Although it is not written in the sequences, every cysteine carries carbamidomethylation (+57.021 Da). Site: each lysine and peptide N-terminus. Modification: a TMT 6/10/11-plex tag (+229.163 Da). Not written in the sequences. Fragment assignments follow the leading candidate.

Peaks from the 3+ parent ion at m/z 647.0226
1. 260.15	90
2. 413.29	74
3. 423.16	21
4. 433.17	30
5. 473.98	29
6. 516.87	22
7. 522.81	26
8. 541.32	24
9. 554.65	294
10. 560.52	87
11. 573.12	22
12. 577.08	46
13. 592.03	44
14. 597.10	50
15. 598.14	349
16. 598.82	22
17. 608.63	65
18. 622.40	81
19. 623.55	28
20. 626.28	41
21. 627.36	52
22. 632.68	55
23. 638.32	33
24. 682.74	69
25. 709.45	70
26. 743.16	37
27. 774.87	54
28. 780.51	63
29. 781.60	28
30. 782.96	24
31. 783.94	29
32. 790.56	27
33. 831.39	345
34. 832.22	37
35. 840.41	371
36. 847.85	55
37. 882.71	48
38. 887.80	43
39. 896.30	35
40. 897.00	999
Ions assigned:
y2: 260.15
b10^2: 783.94
b11^2: 840.41
b12^2: 897.00
b11-18^2: 831.39
Best match: SAKPET(+79.97)VIDSLLQ [45%] or S(+79.97)AKPETVIDSLLQ [45%] or SAKPETVIDS(+79.97)LLQ [10%]
These differ only in where the modification sits.
From protein: Kinesin-like protein KIF3A (KIF3A, Q9Y496)
Protein's organism: Homo sapiens
Neutral mass: 1938.046 Da

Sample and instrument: The sample under study is from Homo sapiens. The sample: material: liver biopsy; clinical group: chronic hepatitis C virus infection; treatment: before and after direct-acting antiviral therapy mixed in TMT plex. The peptides were measured on Orbitrap Fusion. Expect fragment mass errors of up to 0.5 m/z.